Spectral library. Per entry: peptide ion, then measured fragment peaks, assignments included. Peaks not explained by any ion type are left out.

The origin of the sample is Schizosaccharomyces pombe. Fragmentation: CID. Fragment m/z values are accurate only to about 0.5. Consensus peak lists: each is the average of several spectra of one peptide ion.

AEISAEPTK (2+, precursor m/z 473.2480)
173.20 = 7% = a2
201.10 = 25% = b2
286.10 = 2% = a3
314.20 = 8% = b3
345.30 = 8% = y3
373.20 = 15% = y7^2 or a4
383.20 = 2% = b4-H2O
401.30 = 6% = b4
463.90 = 51% = p-H2O^2
545.30 = 11% = y5
601.30 = 6% = b6
632.30 = 61% = y6
633.40 = 7% = y6+i
745.40 = 100% = y7
746.40 = 10% = y7+i
799.40 = 4% = b8
Confidence: almost certain, 99%

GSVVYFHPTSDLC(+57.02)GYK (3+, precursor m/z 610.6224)
226.20 = 6% = b3-H2O
244.10 = 3% = b3
343.20 = 5% = b4
488.30 = 4% = b5-H2O
506.20 = 6% = b5
521.00 = 5% = y9^2
562.80 = 24% = y14^3
589.50 = 10% = y10^2
663.00 = 33% = y11^2
744.60 = 94% = y12^2
794.10 = 100% = y13^2
843.60 = 15% = y14^2
1040.50 = 3% = y9
1041.60 = 1% = y9+i
Confidence: almost certain, 99%

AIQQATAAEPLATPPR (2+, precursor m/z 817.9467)
369.30 = 47% = y3
470.30 = 28% = y4
541.40 = 12% = y5
666.30 = 14% = b7-H2O
684.40 = 17% = b7
725.90 = 8% = y14^2
733.40 = 14% = y7-H2O
737.40 = 14% = b8-H2O
751.50 = 100% = y7
752.50 = 11% = y7+i
755.40 = 35% = b8
756.40 = 7% = b8+i
782.50 = 17% = y15^2
808.80 = 37% = p-H2O^2
866.50 = 16% = b9-H2O
880.50 = 52% = y8
951.50 = 47% = y9
1004.50 = 4% = y10-H2O
1022.60 = 20% = y10
1094.70 = 7% = b11
1105.60 = 5% = y11-H2O
1123.60 = 25% = y11
1147.60 = 7% = b12-H2O
1165.60 = 33% = b12
1194.70 = 5% = y12
1238.70 = 7% = a13
1248.60 = 21% = b13-H2O
1249.50 = 6% = b13-H2O+i
1266.70 = 85% = b13
1267.70 = 4% = b13+i
1322.80 = 4% = y13
Confidence: almost certain, 99%

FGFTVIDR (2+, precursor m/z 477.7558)
175.10 = 3% = y1
205.10 = 8% = b2
290.20 = 6% = y2
352.10 = 9% = b3
375.70 = 10% = y6^2
403.20 = 53% = y3
453.30 = 9% = b4
468.80 = 100% = p-H2O^2
502.30 = 26% = y4
503.40 = 2% = y4+i
534.30 = 19% = b5-H2O
535.30 = 2% = b5-H2O+i
552.30 = 14% = b5
603.30 = 46% = y5
604.20 = 3% = y5+i
750.40 = 26% = y6
751.40 = 3% = y6+i
780.40 = 3% = b7
807.50 = 9% = y7
808.40 = 2% = y7+i
Confidence: almost certain, 99%

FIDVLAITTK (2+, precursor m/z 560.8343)
233.20 = 18% = a2
261.10 = 12% = b2
349.20 = 15% = y3
462.40 = 15% = y4
475.20 = 15% = b4
533.40 = 35% = y5
534.40 = 11% = y5+i
551.90 = 27% = p-H2O^2
588.40 = 11% = b5
646.50 = 29% = y6
647.50 = 3% = y6+i
659.30 = 15% = b6
745.50 = 10% = y7
746.40 = 2% = y7+i
772.50 = 13% = b7
773.50 = 2% = b7+i
860.50 = 100% = y8
861.50 = 10% = y8+i
Confidence: almost certain, 99%